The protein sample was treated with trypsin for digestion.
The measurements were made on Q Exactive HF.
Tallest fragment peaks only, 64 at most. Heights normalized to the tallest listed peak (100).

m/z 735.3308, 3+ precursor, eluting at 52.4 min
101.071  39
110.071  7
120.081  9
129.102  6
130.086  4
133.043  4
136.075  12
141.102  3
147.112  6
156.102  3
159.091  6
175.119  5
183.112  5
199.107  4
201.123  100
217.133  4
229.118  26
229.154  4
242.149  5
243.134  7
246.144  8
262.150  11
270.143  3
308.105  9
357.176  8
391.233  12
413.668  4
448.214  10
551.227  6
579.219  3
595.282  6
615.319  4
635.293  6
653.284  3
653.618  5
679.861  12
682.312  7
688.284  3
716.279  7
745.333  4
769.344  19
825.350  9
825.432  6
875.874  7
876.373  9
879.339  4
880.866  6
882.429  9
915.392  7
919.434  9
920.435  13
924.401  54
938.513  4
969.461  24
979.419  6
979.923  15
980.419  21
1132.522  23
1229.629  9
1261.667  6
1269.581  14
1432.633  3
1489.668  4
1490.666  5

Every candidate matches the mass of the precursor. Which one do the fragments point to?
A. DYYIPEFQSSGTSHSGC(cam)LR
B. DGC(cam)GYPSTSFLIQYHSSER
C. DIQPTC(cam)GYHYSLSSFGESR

C, i.e. DIQPTC(cam)GYHYSLSSFGESR. The counts of b and y ions that match are 1 for A, 1 for B and 19 for C.

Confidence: 99%
What each peak is: Q immonium 101.071; H immonium 110.071; F immonium 120.081; C(cam) immonium 133.043; Y immonium 136.075; y1 175.119; internal PT 199.107; a2 201.123; b2 229.118; internal IQ 242.149; y2 262.150; b3 357.176; y4 448.214; internal YHYS 551.227; internal PTC(cam)GY 579.219; y5 595.282; y11(2+) 635.293; y6 682.312; internal PTC(cam)GYH 716.279; y13(2+) 745.333; y7 769.344; y14(2+) 825.350; y15(2+) 875.874; y15(2+) 13C 876.373; y8 882.429; y16-H2O(2+) 915.392; y16(2+) 924.401; y9 969.461; y17-H2O(2+) 979.419; y17-NH3(2+) 979.923; y17-NH3(2+) 13C 980.419; y10 1132.522; y11 1269.581; y12 1432.633; y13 1489.668; y13 13C 1490.666